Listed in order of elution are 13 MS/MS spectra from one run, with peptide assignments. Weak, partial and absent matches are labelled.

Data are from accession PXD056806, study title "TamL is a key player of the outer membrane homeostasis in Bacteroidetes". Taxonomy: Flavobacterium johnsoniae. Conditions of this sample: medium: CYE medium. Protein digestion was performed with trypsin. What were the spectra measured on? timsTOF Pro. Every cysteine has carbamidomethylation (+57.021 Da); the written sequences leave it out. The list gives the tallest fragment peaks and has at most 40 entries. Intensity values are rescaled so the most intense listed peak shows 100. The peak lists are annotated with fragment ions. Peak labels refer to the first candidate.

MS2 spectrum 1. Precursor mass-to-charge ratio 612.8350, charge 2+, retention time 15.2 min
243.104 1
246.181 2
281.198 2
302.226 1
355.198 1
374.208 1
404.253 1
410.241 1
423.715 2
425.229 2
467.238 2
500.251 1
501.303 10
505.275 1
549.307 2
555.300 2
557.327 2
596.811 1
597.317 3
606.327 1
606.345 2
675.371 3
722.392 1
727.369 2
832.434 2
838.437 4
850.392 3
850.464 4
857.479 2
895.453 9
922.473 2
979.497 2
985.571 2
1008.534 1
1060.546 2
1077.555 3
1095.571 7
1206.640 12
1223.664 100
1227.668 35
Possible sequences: no peptide assigned
Seems to contain ions of: KSLGYATQEVK (2+, m/z 612.33): y2 246.181, b5 549.307, y6 675.371, y8 895.453, y9 1008.534, b10 1077.555, y10 1095.571

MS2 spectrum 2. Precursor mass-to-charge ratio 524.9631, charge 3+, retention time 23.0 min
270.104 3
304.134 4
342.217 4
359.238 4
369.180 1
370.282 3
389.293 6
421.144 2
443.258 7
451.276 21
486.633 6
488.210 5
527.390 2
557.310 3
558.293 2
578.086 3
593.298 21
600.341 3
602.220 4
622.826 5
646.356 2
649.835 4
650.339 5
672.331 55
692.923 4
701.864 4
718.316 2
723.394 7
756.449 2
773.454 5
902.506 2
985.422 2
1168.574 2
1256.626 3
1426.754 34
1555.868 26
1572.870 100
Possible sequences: no reliable match

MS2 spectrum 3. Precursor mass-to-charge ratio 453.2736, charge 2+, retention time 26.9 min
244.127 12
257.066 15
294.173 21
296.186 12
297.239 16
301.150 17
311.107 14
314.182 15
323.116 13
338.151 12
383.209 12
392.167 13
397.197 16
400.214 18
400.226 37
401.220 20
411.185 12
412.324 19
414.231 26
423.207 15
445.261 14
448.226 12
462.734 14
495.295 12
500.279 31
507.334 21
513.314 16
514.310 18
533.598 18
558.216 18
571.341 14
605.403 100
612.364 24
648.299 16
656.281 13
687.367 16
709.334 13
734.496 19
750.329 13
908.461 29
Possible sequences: unassigned

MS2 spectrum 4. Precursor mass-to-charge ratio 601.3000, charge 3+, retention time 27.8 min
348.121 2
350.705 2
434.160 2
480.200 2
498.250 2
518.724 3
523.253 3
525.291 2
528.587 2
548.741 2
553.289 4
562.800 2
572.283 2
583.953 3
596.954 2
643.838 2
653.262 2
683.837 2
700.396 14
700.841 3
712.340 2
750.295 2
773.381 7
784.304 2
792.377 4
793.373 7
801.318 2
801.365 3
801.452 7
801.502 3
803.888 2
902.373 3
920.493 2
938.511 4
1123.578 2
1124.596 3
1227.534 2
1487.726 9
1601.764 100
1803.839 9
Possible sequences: unassigned

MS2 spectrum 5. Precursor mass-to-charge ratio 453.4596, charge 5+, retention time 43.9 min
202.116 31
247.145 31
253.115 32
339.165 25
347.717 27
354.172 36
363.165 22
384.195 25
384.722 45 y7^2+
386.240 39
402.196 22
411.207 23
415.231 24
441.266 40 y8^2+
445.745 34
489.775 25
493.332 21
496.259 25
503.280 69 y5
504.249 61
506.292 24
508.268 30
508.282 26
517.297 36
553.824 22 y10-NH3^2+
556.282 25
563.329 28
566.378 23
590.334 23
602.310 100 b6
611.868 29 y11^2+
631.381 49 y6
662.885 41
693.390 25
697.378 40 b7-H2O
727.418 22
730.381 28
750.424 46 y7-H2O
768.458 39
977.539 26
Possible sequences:
  STKGEVLPGATVEIIHKPTGTK: good
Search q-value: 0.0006; From protein: TonB-dependent transporter Oar-like beta-barrel domain-containing protein (Fjoh_3841, A5FD66); Species: Flavobacterium johnsoniae; Residues the ladder does not order: S1-V6, L7-T11, V12-I14, P18-K22

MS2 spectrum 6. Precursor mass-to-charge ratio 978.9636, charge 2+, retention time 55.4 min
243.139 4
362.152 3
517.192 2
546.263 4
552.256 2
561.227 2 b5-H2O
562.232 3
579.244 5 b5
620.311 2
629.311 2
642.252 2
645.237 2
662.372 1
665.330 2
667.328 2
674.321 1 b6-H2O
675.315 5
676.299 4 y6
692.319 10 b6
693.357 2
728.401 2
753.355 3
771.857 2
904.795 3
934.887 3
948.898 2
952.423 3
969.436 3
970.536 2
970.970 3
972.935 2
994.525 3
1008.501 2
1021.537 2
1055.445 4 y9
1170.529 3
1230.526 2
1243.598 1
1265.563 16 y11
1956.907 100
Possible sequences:
  EATYNIPIYTDNEGNSR: fair

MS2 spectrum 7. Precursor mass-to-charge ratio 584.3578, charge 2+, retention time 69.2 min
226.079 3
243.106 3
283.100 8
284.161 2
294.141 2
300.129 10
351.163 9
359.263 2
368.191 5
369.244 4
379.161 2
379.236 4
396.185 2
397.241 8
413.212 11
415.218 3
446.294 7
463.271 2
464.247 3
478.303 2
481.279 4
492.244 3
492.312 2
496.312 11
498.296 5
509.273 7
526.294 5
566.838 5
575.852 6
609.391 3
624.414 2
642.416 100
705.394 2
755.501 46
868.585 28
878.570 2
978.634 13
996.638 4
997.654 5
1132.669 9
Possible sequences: unassigned

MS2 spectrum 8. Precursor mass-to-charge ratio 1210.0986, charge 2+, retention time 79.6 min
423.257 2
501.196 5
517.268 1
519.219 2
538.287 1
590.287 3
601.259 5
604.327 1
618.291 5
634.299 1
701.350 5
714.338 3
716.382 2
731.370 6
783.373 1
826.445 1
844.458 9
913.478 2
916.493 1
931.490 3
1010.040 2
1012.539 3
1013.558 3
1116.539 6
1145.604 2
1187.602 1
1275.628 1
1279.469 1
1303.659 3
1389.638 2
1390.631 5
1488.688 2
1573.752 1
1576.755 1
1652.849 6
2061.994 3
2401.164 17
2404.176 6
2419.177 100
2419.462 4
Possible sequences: none found
Seems to contain ions of: QFQDVLLSVNGTPGNFYDYLK (2+, m/z 1209.60): y3 423.257, b4 519.219, y4 538.287, b5 618.291, y5 701.350, b6 731.370, b7 844.458, b8 931.490, y9 1116.539

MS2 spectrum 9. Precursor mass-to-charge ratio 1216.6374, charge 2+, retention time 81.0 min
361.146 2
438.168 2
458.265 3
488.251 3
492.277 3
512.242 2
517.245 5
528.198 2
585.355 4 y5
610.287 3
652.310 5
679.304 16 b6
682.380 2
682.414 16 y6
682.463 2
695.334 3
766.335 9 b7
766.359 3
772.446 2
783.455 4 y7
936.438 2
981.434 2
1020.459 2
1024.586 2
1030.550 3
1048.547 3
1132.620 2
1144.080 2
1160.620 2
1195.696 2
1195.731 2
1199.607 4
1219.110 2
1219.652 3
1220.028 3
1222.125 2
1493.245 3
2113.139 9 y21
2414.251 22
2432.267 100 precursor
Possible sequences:
  DGFPVYSGASSGLGLLQTPPLDLK: good
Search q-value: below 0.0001; From protein: TonB-dependent receptor, plug (Fjoh_3092, A5FFB9); Species: Flavobacterium johnsoniae; Residues the ladder does not order: D1-F3, P4-Y6, G8-Q17, P20-K24

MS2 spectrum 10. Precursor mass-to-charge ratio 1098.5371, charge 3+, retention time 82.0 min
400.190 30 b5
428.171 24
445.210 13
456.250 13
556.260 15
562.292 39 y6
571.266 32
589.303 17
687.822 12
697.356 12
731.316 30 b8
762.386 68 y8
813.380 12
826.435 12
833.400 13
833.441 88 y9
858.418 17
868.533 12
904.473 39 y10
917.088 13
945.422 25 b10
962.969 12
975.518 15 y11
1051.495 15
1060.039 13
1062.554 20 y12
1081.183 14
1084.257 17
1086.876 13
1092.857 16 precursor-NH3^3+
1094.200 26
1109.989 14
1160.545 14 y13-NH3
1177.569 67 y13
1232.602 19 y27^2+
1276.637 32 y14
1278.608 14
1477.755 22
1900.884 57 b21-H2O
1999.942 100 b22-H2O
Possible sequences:
  ADAAATETVDSTAVAVDSAATVVDSAAATVDSAAAK: good
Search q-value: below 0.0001; From protein: Lipoprotein (BKM63_09630, A0A1J7BT76); Species: Flavobacterium johnsoniae; Residues the ladder does not order: A1-A5, T6-T8, S11-V22, T29-V30, D31-K36

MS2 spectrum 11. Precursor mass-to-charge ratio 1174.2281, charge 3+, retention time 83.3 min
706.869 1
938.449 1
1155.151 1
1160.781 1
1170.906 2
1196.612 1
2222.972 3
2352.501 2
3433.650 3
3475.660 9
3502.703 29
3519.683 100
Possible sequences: unknown

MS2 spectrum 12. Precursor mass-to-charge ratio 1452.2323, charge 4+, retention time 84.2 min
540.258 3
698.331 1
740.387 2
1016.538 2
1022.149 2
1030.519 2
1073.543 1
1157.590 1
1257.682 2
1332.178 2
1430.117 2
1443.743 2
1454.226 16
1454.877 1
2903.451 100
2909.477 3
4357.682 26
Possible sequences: unidentified

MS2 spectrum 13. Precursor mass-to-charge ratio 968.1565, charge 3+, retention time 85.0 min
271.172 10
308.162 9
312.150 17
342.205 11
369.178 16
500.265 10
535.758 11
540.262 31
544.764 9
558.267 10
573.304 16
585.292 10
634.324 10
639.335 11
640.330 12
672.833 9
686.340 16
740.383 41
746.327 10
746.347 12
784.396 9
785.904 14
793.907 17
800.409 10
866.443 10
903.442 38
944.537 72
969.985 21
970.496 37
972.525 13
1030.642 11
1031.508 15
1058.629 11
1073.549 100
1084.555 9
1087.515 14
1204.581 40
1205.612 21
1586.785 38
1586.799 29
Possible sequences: no confident match
Seems to contain ions of: ELTAGTQSIEGLGDITIMGLYTVYETK (3+, m/z 968.49): y5 639.335, y6 740.383, y7 903.442, y9 1073.549, b16 1586.785